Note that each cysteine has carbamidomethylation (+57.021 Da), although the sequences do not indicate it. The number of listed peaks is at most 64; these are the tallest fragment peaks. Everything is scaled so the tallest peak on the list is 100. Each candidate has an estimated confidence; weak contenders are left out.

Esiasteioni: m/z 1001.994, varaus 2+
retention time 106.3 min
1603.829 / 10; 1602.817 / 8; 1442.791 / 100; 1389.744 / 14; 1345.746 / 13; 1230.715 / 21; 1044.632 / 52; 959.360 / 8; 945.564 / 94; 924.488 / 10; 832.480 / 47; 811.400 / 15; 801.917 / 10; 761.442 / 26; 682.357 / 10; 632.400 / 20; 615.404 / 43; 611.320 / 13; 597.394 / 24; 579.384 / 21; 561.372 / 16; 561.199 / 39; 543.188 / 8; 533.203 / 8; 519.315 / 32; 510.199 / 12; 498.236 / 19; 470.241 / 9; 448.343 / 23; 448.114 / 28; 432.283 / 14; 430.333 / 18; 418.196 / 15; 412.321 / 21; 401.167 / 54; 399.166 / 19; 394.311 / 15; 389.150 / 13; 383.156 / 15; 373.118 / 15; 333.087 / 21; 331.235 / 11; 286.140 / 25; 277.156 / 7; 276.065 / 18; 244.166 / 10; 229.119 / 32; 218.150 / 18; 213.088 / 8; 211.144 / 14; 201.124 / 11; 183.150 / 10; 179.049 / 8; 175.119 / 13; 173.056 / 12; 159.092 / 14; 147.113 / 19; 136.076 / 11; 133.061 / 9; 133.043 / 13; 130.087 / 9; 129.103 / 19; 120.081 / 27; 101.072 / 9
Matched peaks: 1442.791: y13, 945.564: y9, 401.167: b4, 1044.632: y10, 832.480: y8, 561.199: b5, 229.119: internal DL, 519.315: y5, 761.442: y7, 286.140: b3, 1230.715: y11, 632.400: y6, 147.113: y1, 399.166: internal PDW, 498.236: internal PDWV, 129.103: y1-H2O, 218.150: y2, 276.065: internal DC, 373.118: internal DCP, 383.156: b4-H2O, 432.283: y4, 159.092: immonium W, 1345.746: y12, 133.043: immonium C(cam), 611.320: internal PDWVL, 389.150: internal LDC, 173.056: b2, 201.124: y2-NH3, 331.235: y3, 801.917: y14++, 1603.829: y14 13C, 682.357: internal PDWVLA, 130.087: y1-NH3, 1602.817: y14, 533.203: a5, 213.088: internal PD, 543.188: b5-H2O, 959.360: b8
Top candidate: GDLDCPDWVLAEISTLAK (0.99)
Chemical formula: C88H139N21O30S
Monoisotopic mass: 2001.9717 Da
Taxon: Homo sapiens
Order taken from the database: G1-D2

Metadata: The sample is from Homo sapiens. Experimental condition: material: bladder tissue; method: LC-MS/MS, Q Exactive HF. The fragmentation method was HCD.